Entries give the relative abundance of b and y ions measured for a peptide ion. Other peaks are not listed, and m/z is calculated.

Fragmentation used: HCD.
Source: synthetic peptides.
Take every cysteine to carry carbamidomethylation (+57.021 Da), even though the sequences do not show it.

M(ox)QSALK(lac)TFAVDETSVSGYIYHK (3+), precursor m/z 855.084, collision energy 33
147.113	100	y1
276.101	56	b2
284.172	51	y2
363.133	23	b3
374.189	11	b6++
424.713	16	b7++
434.170	18	b4
434.222	11	y7++
447.235	67	y3
533.766	9	b9++
560.319	22	y4
705.334	6	b12++
723.382	11	y5
747.371	27	b6
749.365	13	y13++
780.404	46	y6
848.418	39	b7
867.436	100	y7
966.504	32	y8
995.487	10	b8
1053.536	43	y9
1066.524	24	b9
1154.584	39	y10
1283.627	26	y11
1398.654	43	y12
1497.722	23	y13
1568.759	14	y14

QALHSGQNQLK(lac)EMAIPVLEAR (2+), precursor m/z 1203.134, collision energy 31
175.119	33	y1
246.156	10	y2
313.187	3	b3
375.199	21	y3
450.246	11	b4
488.283	30	y4
537.278	1	b5
684.404	100	y6
769.375	11	b13++
797.488	10	y7
836.401	2	b8
842.459	2	y14++
868.525	12	y8
906.488	5	y15++
959.496	19	b17++
999.566	29	y9
1047.044	14	y18++
1103.586	7	y19++
1128.608	20	y10
1139.105	1	y20++
1277.660	13	b11
1328.724	19	y11
1406.702	4	b12
1537.743	2	b13
1569.867	1	y13
1811.968	7	y15
1868.990	3	y16
1917.985	1	b17
1956.022	16	y17

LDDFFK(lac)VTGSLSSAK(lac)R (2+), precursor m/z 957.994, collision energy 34
175.119	23	y1
229.118	7	b2
344.145	30	b3
375.235	4	y2
446.272	4	y3
491.214	6	b4
533.304	8	y4
620.336	14	y5
638.282	4	b5
733.420	8	y6
786.425	1	y13++
820.452	11	y7
838.398	3	b6
877.474	40	y8
978.521	100	y9
1077.590	71	y10
1277.706	36	y11
1424.774	15	y12
1469.716	1	b13
1571.843	2	y13

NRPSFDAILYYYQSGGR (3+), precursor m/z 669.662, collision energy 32
175.119	50	y1
232.140	6	y2
271.151	6	b2
289.162	13	y3
334.162	16	y6++
359.169	14	b6++
376.194	56	y4
394.688	32	b7++
451.230	23	b8++
455.236	1	b4
497.225	9	y8++
504.252	42	y5
507.772	12	b9++
602.305	13	b5
610.309	1	y10++
667.316	85	y6
717.331	52	b6
788.369	95	b7
816.396	1	b13++
830.379	85	y7
888.423	1	b15++
901.453	98	b8
993.442	100	y8
1014.537	62	b9
1106.526	29	y9
1177.600	29	b10
1219.611	4	y10
1290.648	1	y11
1340.663	4	b11

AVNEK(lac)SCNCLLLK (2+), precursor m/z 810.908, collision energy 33
147.113	100	y1
171.113	52	b2
260.197	78	y2
285.156	65	b3
373.281	41	y3
414.198	19	b4
486.365	28	y4

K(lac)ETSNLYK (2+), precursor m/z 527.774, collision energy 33
147.113	34	y1
310.176	42	y2
330.166	27	b2
423.260	9	y3
431.214	13	b3
537.303	8	y4
624.335	18	y5
632.289	9	b5
725.383	100	y6
745.373	12	b6
854.425	51	y7
908.436	1	b7

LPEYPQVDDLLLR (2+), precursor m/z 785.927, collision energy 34
175.119	9	y1
211.144	12	b2
288.203	3	y2
340.187	23	b3
401.287	2	y3
503.250	6	b4
514.371	12	y4
534.806	14	y9++
616.338	7	y10++
629.398	9	y5
728.361	1	b6
729.385	5	y12++
744.425	8	y6
843.493	12	y7
971.552	8	y8
1068.605	100	y9
1231.668	18	y10
1283.652	1	b11
1360.711	14	y11
1457.763	3	y12

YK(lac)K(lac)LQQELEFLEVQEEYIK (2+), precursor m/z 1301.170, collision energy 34
147.113	15	y1
260.197	5	y2
364.187	67	b2
423.260	16	y3
552.303	15	y4
564.303	100	b3
677.387	19	b4
681.345	17	y5
809.404	25	y6
908.472	30	y7
1037.515	30	y8
1150.599	20	y9
1297.667	20	y10
1304.673	8	b9
1426.710	23	y11
1539.794	13	y12
1668.837	15	y13

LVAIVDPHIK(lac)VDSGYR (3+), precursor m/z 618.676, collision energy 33
175.119	7	y1
213.160	30	b2
284.197	17	b3
338.182	1	y2
395.204	1	y3
397.281	1	b4
482.236	23	y4
505.269	1	y8++
573.799	24	y9++
597.263	6	y5
611.376	1	b6
622.325	100	y10++
679.839	5	y11++
696.331	9	y6
729.373	7	y12++
785.915	5	y13++
821.433	21	y14++
870.968	1	y15++
896.447	34	y7
1009.531	32	y8
1146.590	7	y9
1243.643	21	y10
1358.670	7	y11
1457.738	3	y12

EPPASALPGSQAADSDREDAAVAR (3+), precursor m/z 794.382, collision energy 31
175.119	11	y1
227.103	6	b2
246.156	1	y2
324.155	1	b3
366.188	1	y7++
395.193	1	b4
416.262	1	y4
487.299	8	y5
545.268	2	y10++
553.262	2	b6
602.326	2	y6
602.781	1	y11++
638.300	1	y12++
666.346	2	b7
737.848	1	y14++
781.364	2	y15++
809.874	3	y16++
820.420	1	b9
858.401	100	y17++
887.469	2	y8
914.943	10	y18++
950.461	9	y19++
993.977	26	y20++
1002.496	1	y9
1029.496	6	y21++
1068.496	1	b22++
1078.022	25	y22++
1089.528	2	y10
1106.548	1	b12
1275.592	7	y12
1715.794	1	y17

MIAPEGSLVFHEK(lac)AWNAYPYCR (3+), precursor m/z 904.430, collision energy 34
175.119	46	y1
245.132	100	b2
316.169	25	b3
1057.002	8	y16++

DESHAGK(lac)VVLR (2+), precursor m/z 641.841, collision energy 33
175.119	23	y1
245.077	9	b2
288.203	6	y2
332.109	1	b3
387.271	7	y3
469.168	20	b4
476.290	42	y8++
486.340	10	y4
519.806	29	y9++
540.205	15	b5
554.785	2	b10++
584.328	6	y10++
597.226	3	b6
686.456	7	y5
743.477	76	y6
797.342	7	b7
814.515	100	y7
896.411	7	b8
951.573	15	y8
995.479	4	b9
1038.605	9	y9
1108.563	2	b10

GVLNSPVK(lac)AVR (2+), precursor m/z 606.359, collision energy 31
157.097	40	b2
175.119	22	y1
270.181	16	b3
274.187	8	y2
322.708	1	y5++
345.224	20	y3
371.235	28	y6++
384.224	4	b4
414.751	11	y7++
471.256	6	b5
471.772	1	y8++
519.303	4	b10++
528.314	3	y9++
545.341	15	y4
644.409	8	y5
667.377	1	b7
741.462	100	y6
828.494	56	y7
867.493	1	b8
942.537	58	y8
1037.599	1	b10
1055.621	18	y9